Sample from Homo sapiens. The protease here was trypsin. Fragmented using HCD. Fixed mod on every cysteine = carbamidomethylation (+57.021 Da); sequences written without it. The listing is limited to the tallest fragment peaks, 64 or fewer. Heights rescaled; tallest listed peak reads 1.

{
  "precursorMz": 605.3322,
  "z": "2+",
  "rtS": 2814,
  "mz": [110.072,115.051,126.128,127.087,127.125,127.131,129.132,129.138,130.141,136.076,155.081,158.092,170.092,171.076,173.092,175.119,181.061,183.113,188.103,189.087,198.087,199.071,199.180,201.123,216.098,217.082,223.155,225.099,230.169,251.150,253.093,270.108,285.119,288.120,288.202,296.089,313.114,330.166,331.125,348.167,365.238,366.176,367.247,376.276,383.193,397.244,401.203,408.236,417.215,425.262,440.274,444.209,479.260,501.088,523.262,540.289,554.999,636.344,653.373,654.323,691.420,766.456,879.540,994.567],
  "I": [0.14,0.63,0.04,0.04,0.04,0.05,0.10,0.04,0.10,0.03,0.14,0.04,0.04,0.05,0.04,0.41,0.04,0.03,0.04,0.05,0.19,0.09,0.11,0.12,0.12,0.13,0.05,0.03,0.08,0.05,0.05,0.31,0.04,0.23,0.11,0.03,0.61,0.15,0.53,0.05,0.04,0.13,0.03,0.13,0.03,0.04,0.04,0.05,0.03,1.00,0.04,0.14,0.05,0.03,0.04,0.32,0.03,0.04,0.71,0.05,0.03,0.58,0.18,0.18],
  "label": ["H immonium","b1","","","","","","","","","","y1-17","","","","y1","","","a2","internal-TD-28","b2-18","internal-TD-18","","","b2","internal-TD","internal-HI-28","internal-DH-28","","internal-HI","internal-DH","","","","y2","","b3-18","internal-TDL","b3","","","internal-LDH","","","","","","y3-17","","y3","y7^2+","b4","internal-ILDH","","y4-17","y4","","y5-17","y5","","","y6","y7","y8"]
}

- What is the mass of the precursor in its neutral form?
  1208.650 Da = 2 × (m/z − 1.00728).

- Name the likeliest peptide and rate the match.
  (+43.01)-ATDLILDHIR (very high)

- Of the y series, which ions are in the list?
  y1, y2, y3, y4, y5, y6, y7 and y8.